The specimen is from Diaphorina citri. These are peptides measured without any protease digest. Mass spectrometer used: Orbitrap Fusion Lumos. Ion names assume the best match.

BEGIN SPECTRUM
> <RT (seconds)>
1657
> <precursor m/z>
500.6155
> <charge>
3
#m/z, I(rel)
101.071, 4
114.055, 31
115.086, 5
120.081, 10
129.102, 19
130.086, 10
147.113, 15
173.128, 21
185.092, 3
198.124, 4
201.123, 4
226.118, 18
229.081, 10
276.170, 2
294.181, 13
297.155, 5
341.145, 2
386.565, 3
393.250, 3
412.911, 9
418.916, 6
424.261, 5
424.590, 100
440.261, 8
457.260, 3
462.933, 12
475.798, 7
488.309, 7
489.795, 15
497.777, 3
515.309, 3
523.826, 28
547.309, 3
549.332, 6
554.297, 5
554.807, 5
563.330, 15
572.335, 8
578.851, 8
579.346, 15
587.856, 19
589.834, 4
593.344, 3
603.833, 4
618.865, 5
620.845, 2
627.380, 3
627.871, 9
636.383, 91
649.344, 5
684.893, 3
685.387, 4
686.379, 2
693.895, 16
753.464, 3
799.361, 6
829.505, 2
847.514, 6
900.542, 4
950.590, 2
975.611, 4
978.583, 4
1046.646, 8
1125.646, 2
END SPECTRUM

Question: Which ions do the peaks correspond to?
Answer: 101.071: Q immonium; 114.055: b1; 120.081: F immonium; 129.102: y1-H2O; 130.086: y1-NH3; 147.113: y1; 198.124: internal-PQ-CO; 226.118: internal-PQ; 229.081: b2; 276.170: y2-H2O; 294.181: y2; 297.155: internal-PQA; 341.145: internal-DPQ; 393.250: y3; 424.261: y7(2+); 424.590: y11(3+); 462.933: y12(3+); 488.309: y8(2+); 515.309: y9-NH3(2+); 523.826: y9(2+); 554.297: b10(2+); 579.346: y10-NH3(2+); 587.856: y10(2+); 603.833: b11(2+); 627.871: y11-NH3(2+); 636.383: y11(2+); 684.893: y12-H2O(2+); 685.387: y12-NH3(2+); 693.895: y12(2+); 847.514: y7; 975.611: y8; 1046.646: y9

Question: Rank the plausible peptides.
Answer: [Acetyl]-ADPQAKGRLQVFK
Match probability: 99%
Close rivals: nothing close